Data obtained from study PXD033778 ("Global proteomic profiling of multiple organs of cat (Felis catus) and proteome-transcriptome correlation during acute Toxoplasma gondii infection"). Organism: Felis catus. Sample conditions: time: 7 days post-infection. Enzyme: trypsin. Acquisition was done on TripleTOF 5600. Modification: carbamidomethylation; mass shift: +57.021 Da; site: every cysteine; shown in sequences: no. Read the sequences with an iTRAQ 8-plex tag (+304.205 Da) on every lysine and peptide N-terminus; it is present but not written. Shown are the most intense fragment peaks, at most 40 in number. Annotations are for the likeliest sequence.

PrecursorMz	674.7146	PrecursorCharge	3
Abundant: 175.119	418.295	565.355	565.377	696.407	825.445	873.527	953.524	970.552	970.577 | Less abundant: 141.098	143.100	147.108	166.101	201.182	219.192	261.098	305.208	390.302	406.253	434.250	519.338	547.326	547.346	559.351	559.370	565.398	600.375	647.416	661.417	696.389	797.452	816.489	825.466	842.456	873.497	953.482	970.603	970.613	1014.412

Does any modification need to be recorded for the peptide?
No reportable modification.

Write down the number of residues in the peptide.
Number of residues: 16.

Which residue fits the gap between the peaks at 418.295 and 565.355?
Between the peaks lies a gap of 147.060, matching phenylalanine (F), for which the residue mass is 147.068.

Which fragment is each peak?
175.119 y1 +R
559.351 y5
816.489 y8 +GSL
873.527 y9 +G
970.577 y10 +P
418.295 b1 +I
565.355 b2 +F
696.407 b3 +M
825.445 b4 +E
953.524 b5 +Q
547.346 b2-18
390.302 a1
797.452 a4

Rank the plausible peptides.
IFMEQVPGGSLSALLR 99%